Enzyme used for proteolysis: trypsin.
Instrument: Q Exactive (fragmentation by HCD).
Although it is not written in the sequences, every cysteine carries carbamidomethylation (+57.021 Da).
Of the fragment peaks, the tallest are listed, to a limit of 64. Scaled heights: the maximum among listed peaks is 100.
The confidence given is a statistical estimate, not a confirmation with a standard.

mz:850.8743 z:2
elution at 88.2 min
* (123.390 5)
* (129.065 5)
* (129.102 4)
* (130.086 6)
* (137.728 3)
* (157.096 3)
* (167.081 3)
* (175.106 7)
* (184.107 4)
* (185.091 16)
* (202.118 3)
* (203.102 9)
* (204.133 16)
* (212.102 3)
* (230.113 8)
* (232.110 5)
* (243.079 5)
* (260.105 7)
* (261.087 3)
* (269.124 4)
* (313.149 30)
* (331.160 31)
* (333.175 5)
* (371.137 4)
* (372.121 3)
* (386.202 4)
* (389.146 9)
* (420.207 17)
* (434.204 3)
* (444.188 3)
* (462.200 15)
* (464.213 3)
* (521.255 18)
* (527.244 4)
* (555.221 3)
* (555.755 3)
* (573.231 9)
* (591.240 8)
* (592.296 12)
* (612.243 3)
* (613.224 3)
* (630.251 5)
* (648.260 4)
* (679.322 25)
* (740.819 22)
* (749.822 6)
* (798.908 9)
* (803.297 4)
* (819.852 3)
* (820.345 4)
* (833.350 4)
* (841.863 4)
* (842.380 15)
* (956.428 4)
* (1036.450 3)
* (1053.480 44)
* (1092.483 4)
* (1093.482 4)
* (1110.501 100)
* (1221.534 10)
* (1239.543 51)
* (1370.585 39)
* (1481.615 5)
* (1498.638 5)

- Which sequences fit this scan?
  TTQMEGPNYSATSEGK
Est. probability: 99%

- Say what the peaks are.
  y11 1110.50
y12 1239.54
y10 1053.48
y13 1370.59
b3 331.16
b3-H2O 313.15
y7 679.32
y14-H2O 2+ 740.82
y5 521.26
y4 420.21
b2-H2O 185.09
y2 204.13
y8 842.38
b4 462.20
y6 592.30
y12-H2O 1221.53
b5-H2O 573.23
int. QME 389.15
b2 203.10
b5 591.24
int. TQ 230.11
int. QM 260.11
a2 175.11
y14 2+ 749.82
y1-NH3 130.09
y3 333.18
int. QM-CO 232.11
y14-NH3 1481.62
y14 1498.64
b6-H2O 630.25
int. ME-H2O 243.08
y11-NH3 1093.48
y11-H2O 1092.48
int. QME-H2O 371.14
precursor-H2O 2+ 841.86
b6 648.26
y9 956.43
int. GPN 269.12
int. PN-CO 184.11
y1-H2O 129.10
y10 2+ 527.24
int. PN 212.10
y11 2+ 555.76
int. ME 261.09
a4 434.20
y10-NH3 1036.45
b4-H2O 444.19
int. TQ-CO 202.12